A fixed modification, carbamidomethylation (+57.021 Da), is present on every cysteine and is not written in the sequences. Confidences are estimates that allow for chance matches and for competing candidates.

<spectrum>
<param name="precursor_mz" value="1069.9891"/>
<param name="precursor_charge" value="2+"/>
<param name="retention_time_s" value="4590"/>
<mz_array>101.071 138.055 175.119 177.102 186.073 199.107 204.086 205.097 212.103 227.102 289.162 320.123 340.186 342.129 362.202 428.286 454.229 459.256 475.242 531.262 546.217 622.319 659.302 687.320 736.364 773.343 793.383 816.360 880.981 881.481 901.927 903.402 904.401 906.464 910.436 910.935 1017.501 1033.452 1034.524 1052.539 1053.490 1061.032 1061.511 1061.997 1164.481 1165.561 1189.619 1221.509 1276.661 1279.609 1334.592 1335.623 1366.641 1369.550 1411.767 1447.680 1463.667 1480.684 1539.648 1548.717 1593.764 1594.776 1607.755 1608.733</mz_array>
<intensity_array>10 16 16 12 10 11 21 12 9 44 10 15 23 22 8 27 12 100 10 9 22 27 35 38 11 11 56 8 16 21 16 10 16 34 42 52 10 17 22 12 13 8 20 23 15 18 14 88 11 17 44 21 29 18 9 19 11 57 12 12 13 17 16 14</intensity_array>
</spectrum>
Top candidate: GFDPEINSNMQLGNYPNTK 99%
Theoretical neutral mass: 2137.9739 Da | Precursor mass error: -4.8 ppm | Bonds covered: 14 of 18 | Measured neutral mass: 2137.964 Da
Fragment annotation:
imm Q: 101.071
a2: 177.102
internal PE-CO: 199.107
b2: 205.097
internal PN: 212.103
internal PE: 227.102
b3: 320.123
internal PEI: 340.186
internal DPE: 342.129
y3: 362.202
internal PEIN: 454.229
y4: 459.256
b5: 546.217
y5: 622.319
b6: 659.302
y6: 736.364
b7: 773.343
y7: 793.383
y16-NH3 2+: 901.927
y8: 906.464
y16 2+: 910.436
y16 2+ M+1: 910.935
y9-NH3: 1017.501
y9: 1034.524
y10: 1165.561
y11: 1279.609
y12: 1366.641
y13-NH3: 1463.667
y13: 1480.684
y14: 1593.764
y14 M+1: 1594.776
Apparently also in the isolation window: VYNDTTLLGMENQMNQNR, 2+, precursor 1070.99. Ions: y1 175.119, y2 289.162, y4 531.262, y7 904.401, y8 1033.452, y9 1164.481, y10 1221.509, y11 1334.592, y12 1447.680, y13 1548.717

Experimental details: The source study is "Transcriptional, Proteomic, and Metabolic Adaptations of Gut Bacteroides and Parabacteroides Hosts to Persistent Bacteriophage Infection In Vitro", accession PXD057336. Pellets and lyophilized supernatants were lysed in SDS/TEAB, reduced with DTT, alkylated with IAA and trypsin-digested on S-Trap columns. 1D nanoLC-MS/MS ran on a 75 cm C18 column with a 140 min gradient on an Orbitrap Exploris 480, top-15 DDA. The proteins were cleaved with trypsin. Tandem mass spectra were obtained on Orbitrap Exploris 480 by means of HCD fragmentation.